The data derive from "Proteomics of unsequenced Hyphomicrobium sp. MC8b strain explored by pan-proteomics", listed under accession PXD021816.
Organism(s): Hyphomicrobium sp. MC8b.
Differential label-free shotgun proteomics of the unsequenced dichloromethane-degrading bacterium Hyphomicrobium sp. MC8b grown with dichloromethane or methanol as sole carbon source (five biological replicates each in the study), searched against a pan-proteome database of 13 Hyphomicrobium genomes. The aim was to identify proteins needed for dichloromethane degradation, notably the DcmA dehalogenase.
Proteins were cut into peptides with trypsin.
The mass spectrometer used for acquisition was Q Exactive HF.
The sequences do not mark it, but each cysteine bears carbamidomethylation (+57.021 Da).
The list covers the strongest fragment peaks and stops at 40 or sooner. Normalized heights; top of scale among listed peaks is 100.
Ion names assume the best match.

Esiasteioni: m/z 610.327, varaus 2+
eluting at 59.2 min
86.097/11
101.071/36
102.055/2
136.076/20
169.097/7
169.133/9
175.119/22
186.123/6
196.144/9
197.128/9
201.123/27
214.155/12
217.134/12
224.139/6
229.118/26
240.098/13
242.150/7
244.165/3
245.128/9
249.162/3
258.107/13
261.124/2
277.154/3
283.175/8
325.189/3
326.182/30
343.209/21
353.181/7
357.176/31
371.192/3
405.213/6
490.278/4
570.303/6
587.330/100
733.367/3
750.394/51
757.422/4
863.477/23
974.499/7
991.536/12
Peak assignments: y1 +R 175.119, y3 +PA 343.209, y4 +F 490.278, y5 +P 587.330, y6 +Y 750.394, y7 +L 863.477, y8 +Q 991.536, b2 +VE 229.118, b3 +Q 357.176, b8 974.499, y3-NH3 326.182, y5-NH3 570.303, y6-NH3 733.367, a2 201.123, int PA 169.097, int QL-CO 214.155, int PF-CO 217.134, int EQ-H2O 240.098, int QL 242.150, int PF 245.128, int LY-CO 249.162, int EQ 258.107, int YP 261.124, int LY 277.154, int EQL-H2O 353.181, int EQL 371.192, int QLY 405.213, imm L/I 86.097, imm Q 101.071, imm E 102.055, imm Y 136.076
Shortlist:
- VEQLYPFPAR (near certain)
PTMs: none | Elemental formula: C58H86N14O15 | Calculated mass: 1218.6397 Da | Cleavages seen: 8 of 9 | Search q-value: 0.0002 | Source protein: 2-oxoglutarate dehydrogenase E1 component (sucA, N0B956) | Position in protein: 896-905 | Neutral mass: 1218.639 Da